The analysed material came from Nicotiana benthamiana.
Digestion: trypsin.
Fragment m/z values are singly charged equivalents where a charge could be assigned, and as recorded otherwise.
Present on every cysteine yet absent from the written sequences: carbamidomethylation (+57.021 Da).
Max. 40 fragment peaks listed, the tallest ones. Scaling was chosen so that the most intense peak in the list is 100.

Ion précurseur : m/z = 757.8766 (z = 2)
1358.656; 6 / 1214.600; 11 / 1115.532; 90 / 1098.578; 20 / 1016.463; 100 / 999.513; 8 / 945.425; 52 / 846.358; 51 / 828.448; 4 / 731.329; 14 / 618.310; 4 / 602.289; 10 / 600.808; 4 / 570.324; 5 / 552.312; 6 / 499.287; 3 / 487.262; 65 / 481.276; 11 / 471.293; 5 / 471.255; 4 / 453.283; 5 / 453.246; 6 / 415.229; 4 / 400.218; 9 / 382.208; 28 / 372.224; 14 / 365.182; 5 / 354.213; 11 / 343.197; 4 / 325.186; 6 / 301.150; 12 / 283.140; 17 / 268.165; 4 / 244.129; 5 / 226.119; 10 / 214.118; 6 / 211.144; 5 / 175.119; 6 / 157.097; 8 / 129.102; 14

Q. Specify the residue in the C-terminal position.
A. Arginine (R).

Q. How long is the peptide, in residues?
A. The peptide has 15 residues.

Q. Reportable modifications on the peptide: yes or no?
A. Yes. Present: deamidation on Q10.

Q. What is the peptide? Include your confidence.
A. GVGSVVAVDQ[Deamidated]DPNTR
Conf.: 0.99
Alternatives: -

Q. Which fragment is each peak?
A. a2 129.102; b2 157.097; y1 175.119; b3 214.118; internal VGS-H2O 226.119; internal VGS 244.129; b4-H2O 283.140; b4 301.150; internal VGSV 343.197; a5 372.224; b5-H2O 382.208; b5 400.218; a6 471.293; b6-H2O 481.276; y4 487.262; b6 499.287; b7-H2O 552.312; b7 570.324; y5 602.289; y6 731.329; y7 846.358; y8 945.425; y9 1016.463; y10 1115.532; y11 1214.600; y13 1358.656

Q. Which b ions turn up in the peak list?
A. b2, b3, b4, b5, b6 and b7.